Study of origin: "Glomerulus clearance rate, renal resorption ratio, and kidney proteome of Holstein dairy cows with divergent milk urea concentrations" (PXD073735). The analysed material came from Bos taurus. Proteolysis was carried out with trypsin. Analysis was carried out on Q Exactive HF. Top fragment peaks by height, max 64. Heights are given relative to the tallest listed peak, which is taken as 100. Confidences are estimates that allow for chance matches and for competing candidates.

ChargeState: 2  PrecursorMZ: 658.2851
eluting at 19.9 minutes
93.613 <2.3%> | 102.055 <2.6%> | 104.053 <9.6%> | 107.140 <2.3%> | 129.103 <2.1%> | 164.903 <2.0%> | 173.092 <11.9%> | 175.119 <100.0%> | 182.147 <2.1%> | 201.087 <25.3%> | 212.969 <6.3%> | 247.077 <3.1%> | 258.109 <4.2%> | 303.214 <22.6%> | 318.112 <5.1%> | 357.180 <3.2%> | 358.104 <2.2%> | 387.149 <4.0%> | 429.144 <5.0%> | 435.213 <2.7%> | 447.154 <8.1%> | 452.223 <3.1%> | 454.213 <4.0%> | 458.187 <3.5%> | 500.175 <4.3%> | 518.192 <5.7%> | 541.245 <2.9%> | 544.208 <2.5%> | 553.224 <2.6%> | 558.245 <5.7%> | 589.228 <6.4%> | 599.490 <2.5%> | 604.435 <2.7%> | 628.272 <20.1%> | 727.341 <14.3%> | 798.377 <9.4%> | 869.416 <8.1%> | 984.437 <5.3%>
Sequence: AEMDAAVSSC(triox)KR - 0.90
PTMs: trioxidation on C10
Calculated monoisotopic mass: 1314.5544 Da
Precursor mass error: +0.9 ppm
Explained intensity: 87%
Cleavages seen: 10 of 11
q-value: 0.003
Source protein: Methylmalonate-semialdehyde/malonate-semialdehyde dehydrogenase [acylating], mitochondrial (ALDH6A1, Q07536)
Protein positions: 79-90
Residues the ladder does not order: A1-E2
Peak assignments: 102.055 = imm. E, 104.053 = imm. M, 173.092 = a2+, 175.119 = y1+, 201.087 = b2+, 247.077 = int(MD), 258.109 = int(DAA), 303.214 = y2+, 318.112 = int(MDA), 357.180 = int(DAAV), 429.144 = b4-H2O+, 435.213 = y8++, 447.154 = b4+, 454.213 = y3+, 518.192 = b5+, 541.245 = y4+, 558.245 = y10++, 589.228 = b6+, 628.272 = y5+, 727.341 = y6+, 798.377 = y7+, 869.416 = y8+, 984.437 = y9+